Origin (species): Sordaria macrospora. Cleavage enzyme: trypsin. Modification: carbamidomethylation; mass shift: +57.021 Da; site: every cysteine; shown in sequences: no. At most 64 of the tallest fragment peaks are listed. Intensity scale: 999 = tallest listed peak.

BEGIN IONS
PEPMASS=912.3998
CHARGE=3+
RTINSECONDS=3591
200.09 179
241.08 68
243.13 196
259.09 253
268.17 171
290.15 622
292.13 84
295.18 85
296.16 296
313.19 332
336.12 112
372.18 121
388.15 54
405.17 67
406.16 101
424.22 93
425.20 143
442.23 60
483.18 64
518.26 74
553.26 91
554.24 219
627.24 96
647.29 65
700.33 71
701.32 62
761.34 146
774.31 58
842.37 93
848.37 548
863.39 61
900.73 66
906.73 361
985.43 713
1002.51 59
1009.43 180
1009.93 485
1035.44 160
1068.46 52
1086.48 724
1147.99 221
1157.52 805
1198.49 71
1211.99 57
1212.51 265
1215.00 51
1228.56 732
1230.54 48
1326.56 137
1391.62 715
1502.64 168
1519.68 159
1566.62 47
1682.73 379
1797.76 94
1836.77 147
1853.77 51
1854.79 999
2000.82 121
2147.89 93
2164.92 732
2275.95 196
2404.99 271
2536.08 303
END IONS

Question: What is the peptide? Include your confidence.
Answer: QAIEEFYGDYQYAATHSNELDDR (prob. 99%)

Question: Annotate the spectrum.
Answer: 1854.79 = y16, 1157.52 = y10, 1228.56 = y11, 2164.92 = y18, 1086.48 = y9, 1391.62 = y12, 985.43 = y8, 290.15 = y2, 848.37 = y7, 1682.73 = y14, 906.73 = prec-NH3 3+, 313.19 = b3, 2536.08 = y21, 296.16 = b3-NH3, 2404.99 = y20-H2O, 259.09 = int. EE, 554.24 = b5-NH3, 243.13 = int. IE, 2275.95 = y19-H2O, 1009.43 = y17 2+, 1502.64 = y13-NH3, 1035.44 = b9-H2O, 1519.68 = y13, 1836.77 = y16-H2O, 761.34 = y6, 425.20 = b4-NH3, 1326.56 = b11-H2O, 372.18 = int. IEE, 2000.82 = y17-NH3, 336.12 = int. YGD, 406.16 = int. EEF, 1797.76 = y15, 2147.89 = y18-NH3, 424.22 = b4-H2O, 553.26 = b5-H2O, 295.18 = b3-H2O, 292.13 = int. YQ, 518.26 = y4, 700.33 = b6-H2O, 1198.49 = b10-H2O, 241.08 = int. EE-H2O, 405.17 = y3, 647.29 = y5, 483.18 = int. FYGD, 701.32 = b6-NH3, 863.39 = b7-H2O, 442.23 = b4, 388.15 = y3-NH3, 1068.46 = y9-H2O, 1215.00 = b21-NH3 2+

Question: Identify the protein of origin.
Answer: Glutaminase GtaA (SMACR_06286, A0A8S8ZZ04), residues 309 to 331.

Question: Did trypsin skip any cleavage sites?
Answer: It has none.